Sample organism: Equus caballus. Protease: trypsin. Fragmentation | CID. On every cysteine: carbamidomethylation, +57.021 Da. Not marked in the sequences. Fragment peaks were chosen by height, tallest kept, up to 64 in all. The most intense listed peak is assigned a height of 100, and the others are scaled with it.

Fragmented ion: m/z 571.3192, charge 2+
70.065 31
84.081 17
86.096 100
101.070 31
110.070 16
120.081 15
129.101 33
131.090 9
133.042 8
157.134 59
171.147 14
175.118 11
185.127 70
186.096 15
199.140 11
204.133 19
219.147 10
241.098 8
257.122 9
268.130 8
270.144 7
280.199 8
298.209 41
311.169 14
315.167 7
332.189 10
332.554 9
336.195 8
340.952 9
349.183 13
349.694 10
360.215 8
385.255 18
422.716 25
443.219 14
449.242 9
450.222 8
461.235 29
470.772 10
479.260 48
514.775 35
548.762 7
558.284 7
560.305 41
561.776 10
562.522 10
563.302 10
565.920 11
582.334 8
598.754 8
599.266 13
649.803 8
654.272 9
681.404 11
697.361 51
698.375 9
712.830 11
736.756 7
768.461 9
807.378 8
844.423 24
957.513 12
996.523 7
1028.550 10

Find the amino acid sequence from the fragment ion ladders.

From precursor m/z 571.3192 and charge 2+, the neutral mass comes to 1140.624 Da.

y ions: C-terminus first, starting mass water plus a proton (19.018):
y2 204.133: +185.115 = a gap that may be G + K (this step gives no order)
y3 332.189: +128.056 = Q
y4 461.235: +129.046 = E
y5 560.305: +99.070 = V
y6 697.361: +137.056 = H
y7 844.423: +147.062 = F
y8 957.513: +113.090 = L/I
y9 1028.550: +71.037 = A
Gap between the last y ion and the whole peptide (MH+): 113.08 = L/I

In the b series, reading runs from the N-terminus and begins at a proton (1.007):
b2 185.127: +184.120 = a gap that may be A + L/I (this step gives no order)
b3 298.209: +113.082 = L/I
b5 582.334: +284.125 = a gap that may be F + H (this step gives no order)
b6 681.404: +99.070 = V

Sequence with mass gaps: LALFHVEQ{185.115}. Read L as L or I.

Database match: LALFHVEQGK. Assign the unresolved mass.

185.115 Da is GK, whose residues add up to 185.116.
The whole peptide comes to 1140.629 Da, against 1140.624 measured.

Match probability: 99%
Annotated peaks: [(84.081, "imm(K-NH3)"), (86.096, "imm(L/I)"), (101.070, "imm(Q)"), (110.070, "imm(H)"), (120.081, "imm(F)"), (129.101, "y1-H2O"), (157.134, "a2"), (185.127, "b2"), (204.133, "y2"), (280.199, "b3-H2O"), (298.209, "b3"), (315.167, "y3-NH3"), (332.189, "y3"), (349.183, "y6²⁺"), (422.716, "y7²⁺"), (443.219, "y4-H2O"), (461.235, "y4"), (479.260, "y8²⁺"), (514.775, "y9²⁺"), (560.305, "y5"), (582.334, "b5"), (681.404, "b6"), (697.361, "y6"), (844.423, "y7"), (957.513, "y8"), (1028.550, "y9")]